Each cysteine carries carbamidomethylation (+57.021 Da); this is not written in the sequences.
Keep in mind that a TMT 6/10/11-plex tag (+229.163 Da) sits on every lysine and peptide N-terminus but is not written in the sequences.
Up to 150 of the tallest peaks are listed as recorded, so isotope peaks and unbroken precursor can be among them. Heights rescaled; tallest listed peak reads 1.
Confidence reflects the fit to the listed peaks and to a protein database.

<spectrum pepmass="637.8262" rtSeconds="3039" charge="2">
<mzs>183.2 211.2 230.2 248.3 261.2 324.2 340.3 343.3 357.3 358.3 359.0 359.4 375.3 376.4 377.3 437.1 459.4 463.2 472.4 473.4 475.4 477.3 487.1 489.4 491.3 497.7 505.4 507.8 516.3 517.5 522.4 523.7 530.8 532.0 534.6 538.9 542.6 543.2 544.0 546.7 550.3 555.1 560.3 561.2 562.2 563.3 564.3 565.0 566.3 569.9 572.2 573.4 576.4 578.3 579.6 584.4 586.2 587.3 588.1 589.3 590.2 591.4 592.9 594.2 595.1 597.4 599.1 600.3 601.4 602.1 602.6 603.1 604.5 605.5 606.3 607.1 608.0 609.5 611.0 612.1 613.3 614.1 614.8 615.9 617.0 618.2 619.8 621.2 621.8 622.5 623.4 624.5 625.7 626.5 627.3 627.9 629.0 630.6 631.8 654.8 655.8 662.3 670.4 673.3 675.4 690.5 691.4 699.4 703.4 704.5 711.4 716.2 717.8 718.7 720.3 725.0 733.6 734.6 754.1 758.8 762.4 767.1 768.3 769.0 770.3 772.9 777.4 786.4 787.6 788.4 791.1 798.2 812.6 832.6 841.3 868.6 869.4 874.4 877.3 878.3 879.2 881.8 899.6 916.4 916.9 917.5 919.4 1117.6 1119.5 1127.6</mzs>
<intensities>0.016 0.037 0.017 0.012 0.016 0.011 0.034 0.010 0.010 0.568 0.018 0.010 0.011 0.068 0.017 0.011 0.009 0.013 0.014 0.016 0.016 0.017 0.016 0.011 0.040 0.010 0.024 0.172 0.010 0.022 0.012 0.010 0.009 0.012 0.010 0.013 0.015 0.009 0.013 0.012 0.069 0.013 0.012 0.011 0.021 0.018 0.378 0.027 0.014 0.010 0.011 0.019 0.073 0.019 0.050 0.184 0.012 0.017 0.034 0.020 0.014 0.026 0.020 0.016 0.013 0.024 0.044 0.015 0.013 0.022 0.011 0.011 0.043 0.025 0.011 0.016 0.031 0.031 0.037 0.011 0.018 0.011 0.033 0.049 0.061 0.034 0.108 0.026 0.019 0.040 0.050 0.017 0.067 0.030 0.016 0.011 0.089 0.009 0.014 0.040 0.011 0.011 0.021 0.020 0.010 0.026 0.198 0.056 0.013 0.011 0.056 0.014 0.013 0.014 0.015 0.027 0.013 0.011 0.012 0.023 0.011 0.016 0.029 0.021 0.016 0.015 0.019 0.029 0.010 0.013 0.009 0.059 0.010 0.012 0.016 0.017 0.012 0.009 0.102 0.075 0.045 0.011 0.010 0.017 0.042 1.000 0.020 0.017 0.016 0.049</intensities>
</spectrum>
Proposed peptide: QFADPEPLE (confidence 0.99)
Modified residues: only the fixed ones
Elemental formula: C55[13C]4H88N11[15N]O19
Monoisotopic mass: 1273.6393 Da
Precursor mass error: -1.2 ppm
Intensity explained: 39%
Backbone bonds with an ion: 5 of 8
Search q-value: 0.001
Observed mass: 1273.638 Da
Order taken from the database: P5-L8
What each peak is: 917.5 -> y8 | 358.3 -> y3 or b1 | 691.4 -> b4 | 584.4 -> y5 | 629.0 -> parent-H2O 2+ | 576.4 -> b3 | 699.4 -> y6 | 1127.6 -> b8 | 340.3 -> y3-H2O | 505.4 -> b2

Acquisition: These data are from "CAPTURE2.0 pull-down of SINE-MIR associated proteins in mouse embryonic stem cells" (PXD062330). Sample: Mus musculus. Conditions of this sample: strain: embryonic stem cells; material: cells; extract: CAPTURE2.0 biotin pull-down (biotinylated dCas9 with MIR-targeting sgRNAs). The peptides result from digestion with trypsin. The instrument was Orbitrap Eclipse, and the fragmentation method was CID. Expect fragment mass errors of up to 0.5 m/z.